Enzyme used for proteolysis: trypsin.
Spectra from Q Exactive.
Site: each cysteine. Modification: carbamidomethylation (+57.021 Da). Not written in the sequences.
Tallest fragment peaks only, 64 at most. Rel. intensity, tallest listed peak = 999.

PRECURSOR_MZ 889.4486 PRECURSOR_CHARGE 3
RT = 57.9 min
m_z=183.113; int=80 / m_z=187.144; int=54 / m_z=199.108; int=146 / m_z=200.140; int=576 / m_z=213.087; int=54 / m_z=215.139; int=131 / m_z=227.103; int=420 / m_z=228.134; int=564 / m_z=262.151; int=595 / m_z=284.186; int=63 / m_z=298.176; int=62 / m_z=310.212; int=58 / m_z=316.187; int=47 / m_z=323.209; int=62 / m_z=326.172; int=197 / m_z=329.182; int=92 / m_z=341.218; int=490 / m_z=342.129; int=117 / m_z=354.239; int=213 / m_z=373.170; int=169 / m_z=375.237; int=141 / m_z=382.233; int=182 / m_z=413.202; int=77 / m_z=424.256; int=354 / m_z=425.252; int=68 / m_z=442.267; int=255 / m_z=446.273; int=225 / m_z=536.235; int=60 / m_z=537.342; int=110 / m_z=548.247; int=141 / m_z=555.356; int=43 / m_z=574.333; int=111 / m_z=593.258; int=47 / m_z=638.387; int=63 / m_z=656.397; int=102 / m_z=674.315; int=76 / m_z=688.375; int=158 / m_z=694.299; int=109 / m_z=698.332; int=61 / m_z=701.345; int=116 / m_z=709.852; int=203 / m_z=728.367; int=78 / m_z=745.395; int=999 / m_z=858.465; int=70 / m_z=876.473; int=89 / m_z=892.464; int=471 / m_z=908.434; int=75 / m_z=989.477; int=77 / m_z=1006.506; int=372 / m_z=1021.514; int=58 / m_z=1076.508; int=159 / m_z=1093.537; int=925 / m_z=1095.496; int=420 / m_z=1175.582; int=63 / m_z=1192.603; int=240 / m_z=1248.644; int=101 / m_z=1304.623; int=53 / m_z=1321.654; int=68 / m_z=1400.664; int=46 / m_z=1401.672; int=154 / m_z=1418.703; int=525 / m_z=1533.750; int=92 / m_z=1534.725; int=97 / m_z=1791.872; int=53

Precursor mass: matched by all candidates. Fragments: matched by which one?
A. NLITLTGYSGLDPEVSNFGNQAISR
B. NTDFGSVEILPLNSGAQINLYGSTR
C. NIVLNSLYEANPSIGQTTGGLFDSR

A, which is NLITLTGYSGLDPEVSNFGNQAISR.

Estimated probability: 99%
Annotated peaks: [(187.14, "int(IT-CO)"), (199.11, "int(PE-CO)"), (200.14, "a2"), (213.09, "int(DP)"), (215.14, "int(IT)"), (227.10, "int(PE)"), (228.13, "b2"), (262.15, "y2"), (298.18, "int(TLT-H2O)"), (316.19, "int(TLT)"), (323.21, "b3-H2O"), (326.17, "int(LDP)"), (341.22, "b3"), (342.13, "int(DPE)"), (373.17, "int(SGLD)"), (375.24, "y3"), (413.20, "int(PEVS)"), (424.26, "b4-H2O"), (442.27, "b4"), (446.27, "y4"), (537.34, "b5-H2O"), (555.36, "b5"), (574.33, "y5"), (638.39, "b6-H2O"), (656.40, "b6"), (674.32, "int(PEVSNF)"), (688.38, "y6"), (701.35, "y13-NH3++"), (709.85, "y13++"), (728.37, "y7-NH3"), (745.40, "y7"), (858.47, "b8-H2O"), (876.47, "b8"), (892.46, "y8"), (989.48, "y9-NH3"), (1006.51, "y9"), (1076.51, "y10-NH3"), (1093.54, "y10"), (1175.58, "y11-NH3"), (1192.60, "y11"), (1248.64, "b12"), (1304.62, "y12-NH3"), (1321.65, "y12"), (1401.67, "y13-NH3"), (1418.70, "y13")]